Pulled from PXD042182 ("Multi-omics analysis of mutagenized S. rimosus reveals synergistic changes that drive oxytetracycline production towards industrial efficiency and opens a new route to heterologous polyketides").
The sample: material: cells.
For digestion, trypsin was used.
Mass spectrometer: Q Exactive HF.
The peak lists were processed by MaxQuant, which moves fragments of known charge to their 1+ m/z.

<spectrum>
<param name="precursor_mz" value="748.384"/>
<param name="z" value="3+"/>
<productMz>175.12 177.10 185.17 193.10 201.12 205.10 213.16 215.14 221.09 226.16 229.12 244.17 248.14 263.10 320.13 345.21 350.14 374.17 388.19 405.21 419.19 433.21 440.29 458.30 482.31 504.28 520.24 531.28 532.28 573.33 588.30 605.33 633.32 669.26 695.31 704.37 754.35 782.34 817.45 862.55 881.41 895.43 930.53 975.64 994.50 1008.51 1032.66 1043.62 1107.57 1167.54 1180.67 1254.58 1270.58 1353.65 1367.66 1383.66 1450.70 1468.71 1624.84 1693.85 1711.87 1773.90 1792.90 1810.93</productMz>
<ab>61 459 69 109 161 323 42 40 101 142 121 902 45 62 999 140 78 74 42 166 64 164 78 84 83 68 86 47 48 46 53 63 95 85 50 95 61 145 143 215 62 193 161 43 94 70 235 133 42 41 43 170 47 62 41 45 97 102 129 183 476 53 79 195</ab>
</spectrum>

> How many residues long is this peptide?
Length: 21 residues.

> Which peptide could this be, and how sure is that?
GFDLVSGGTDNHLILMDLTPK - 0.99

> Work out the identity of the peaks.
320.13 b_3, 244.17 y_2, 1711.87 y_16, 177.10 a_2, 205.10 b_2, 1810.93 y_17, 1693.85 y_16-18, 405.21 a_4, 433.21 b_4, 201.12 internal DL-28, 930.53 y_8, 817.45 y_7, 226.16 y_2-18, 345.21 y_3, 1043.62 y_9, 1624.84 y_15, 229.12 internal DL, 704.37 y_6, 458.30 y_4, 440.29 y_4-18, 185.17 internal LV-28, 504.28 a_5, 263.10 internal FD, 532.28 b_5, 573.33 y_5, 1180.67 y_10, 213.16 internal LV, 215.14 internal LT